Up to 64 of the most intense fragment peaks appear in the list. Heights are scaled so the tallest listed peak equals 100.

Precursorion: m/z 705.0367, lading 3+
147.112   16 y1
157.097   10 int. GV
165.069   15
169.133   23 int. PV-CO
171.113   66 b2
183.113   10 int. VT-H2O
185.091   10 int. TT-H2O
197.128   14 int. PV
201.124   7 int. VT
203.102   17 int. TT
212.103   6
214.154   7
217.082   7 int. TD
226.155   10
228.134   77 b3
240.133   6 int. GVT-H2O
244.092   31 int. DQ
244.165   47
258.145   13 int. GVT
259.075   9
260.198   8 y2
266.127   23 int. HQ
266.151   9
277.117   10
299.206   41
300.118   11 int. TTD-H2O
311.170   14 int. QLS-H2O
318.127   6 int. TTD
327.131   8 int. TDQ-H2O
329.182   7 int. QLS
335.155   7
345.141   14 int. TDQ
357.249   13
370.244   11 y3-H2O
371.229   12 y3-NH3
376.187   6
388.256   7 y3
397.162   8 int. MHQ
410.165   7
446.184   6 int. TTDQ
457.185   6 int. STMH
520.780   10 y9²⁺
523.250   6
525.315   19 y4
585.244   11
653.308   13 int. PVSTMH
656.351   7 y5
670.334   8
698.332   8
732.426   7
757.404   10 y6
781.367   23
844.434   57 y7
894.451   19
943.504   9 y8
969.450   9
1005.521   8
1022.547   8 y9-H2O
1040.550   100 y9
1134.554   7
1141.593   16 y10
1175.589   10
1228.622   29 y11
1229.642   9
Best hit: VAGVTTDQLSTPVSTMHQLK
ID confidence: high, 98%
Formula: C90H153N25O31S | Calculated mass: 2112.0885 Da | Precursor error: -0.1 ppm | Explained intensity: 70% | Bonds covered: 13 of 19 | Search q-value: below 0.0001 | Order not shown by the fragments: V1-A2, V4-L9

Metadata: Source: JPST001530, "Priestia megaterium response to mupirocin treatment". Source species: Priestia megaterium NBRC 15308 = ATCC 14581. Experimental condition: strain: NBRC 15308 (ATCC 14581). Proteolytic enzyme: trypsin. MS used: Q Exactive.